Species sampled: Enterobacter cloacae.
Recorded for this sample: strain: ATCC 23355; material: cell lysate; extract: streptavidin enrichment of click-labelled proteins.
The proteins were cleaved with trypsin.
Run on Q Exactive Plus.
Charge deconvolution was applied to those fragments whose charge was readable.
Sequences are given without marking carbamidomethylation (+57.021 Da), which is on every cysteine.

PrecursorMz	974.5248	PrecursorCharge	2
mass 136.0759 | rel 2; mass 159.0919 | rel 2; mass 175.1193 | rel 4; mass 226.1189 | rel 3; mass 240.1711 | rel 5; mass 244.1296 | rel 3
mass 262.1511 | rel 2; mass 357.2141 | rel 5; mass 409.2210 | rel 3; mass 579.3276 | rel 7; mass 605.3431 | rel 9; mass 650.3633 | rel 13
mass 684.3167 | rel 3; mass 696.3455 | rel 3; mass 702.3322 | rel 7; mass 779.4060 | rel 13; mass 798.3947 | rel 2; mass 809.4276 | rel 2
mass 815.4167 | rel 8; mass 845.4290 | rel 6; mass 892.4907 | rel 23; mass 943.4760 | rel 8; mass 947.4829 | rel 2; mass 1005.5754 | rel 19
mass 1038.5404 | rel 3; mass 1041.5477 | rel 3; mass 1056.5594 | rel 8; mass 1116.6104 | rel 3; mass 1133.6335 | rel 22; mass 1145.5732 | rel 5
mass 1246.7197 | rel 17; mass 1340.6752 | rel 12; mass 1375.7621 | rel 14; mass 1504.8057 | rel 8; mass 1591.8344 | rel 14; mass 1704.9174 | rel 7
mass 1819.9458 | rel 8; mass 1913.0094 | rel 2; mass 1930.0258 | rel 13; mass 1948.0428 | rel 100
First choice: KDLSEELQILEAGLFSR [99%]
Mods: none
Monoisotopic mass: 1947.0313 Da
Precursor error: +1.9 ppm
Intensity explained: 83%
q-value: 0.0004
Measured neutral mass: 1947.035 Da
Stretches of unproven order: G13-L14
Labelled peaks: [(175.1193, "y1"), (226.1189, "b2-H2O"), (244.1296, "b2"), (262.1511, "y2"), (357.2141, "b3"), (409.2210, "y3"), (579.3276, "y5"), (650.3633, "y6"), (684.3167, "b6-H2O"), (702.3322, "b6"), (779.4060, "y7"), (798.3947, "b7-NH3"), (815.4167, "b7"), (892.4907, "y8"), (943.4760, "b8"), (1005.5754, "y9"), (1038.5404, "b9-H2O"), (1056.5594, "b9"), (1116.6104, "y10-NH3"), (1133.6335, "y10"), (1246.7197, "y11"), (1375.7621, "y12"), (1504.8057, "y13"), (1591.8344, "y14"), (1704.9174, "y15"), (1819.9458, "y16"), (1948.0428, "precursor")]